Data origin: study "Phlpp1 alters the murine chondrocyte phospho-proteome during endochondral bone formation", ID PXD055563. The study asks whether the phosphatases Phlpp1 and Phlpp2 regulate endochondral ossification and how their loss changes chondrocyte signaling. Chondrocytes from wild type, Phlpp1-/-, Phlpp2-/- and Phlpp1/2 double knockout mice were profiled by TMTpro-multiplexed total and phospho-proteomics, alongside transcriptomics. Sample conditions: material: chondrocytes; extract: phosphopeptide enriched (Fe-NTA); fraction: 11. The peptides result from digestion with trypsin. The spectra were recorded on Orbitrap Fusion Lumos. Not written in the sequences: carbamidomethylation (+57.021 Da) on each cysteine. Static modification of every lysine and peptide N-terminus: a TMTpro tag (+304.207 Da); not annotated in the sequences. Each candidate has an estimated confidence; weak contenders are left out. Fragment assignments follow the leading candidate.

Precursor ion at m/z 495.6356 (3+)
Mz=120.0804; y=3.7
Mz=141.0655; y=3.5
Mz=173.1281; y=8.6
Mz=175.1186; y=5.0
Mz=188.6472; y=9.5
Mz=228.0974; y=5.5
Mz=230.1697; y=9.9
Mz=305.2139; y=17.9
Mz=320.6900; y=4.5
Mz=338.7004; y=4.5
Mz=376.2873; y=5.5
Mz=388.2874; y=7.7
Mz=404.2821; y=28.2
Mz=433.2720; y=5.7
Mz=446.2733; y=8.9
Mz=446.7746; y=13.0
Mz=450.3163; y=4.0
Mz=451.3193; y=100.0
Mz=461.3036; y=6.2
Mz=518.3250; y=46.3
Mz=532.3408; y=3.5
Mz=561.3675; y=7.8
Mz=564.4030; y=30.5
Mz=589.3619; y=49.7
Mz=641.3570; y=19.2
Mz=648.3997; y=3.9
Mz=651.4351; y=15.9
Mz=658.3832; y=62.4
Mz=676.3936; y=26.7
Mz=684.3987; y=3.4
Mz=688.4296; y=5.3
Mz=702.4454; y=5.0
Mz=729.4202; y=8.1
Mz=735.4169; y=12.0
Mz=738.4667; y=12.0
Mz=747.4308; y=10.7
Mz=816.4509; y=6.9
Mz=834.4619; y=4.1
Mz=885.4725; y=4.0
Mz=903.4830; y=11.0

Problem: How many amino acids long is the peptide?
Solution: 9 residues long.

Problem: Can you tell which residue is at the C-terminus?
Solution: The residue is lysine (K).

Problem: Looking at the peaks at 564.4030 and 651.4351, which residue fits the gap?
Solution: Observed 87.0321, residue mass 87.0320, matched to serine (S).

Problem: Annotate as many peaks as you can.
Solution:
y1 451.3193
y2 564.4030
y3 651.4351
y4 738.4667
b1 404.2821
b2 518.3250
b3 589.3619
b4 676.3936
b5 747.4308
b6 834.4619
b4-H2O 658.3832
b5-H2O 729.4202
b6-H2O 816.4509
b7-H2O 903.4830
a1 376.2873
a3 561.3675
a4 648.3997
cleaved tag 305.2139

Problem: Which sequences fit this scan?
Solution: VNASASSLK
Assignment confidence: firm, 99%

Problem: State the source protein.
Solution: Fascin (Fscn1, Q61553), residues 33 to 41.

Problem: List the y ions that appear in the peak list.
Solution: y1, y2, y3 and y4.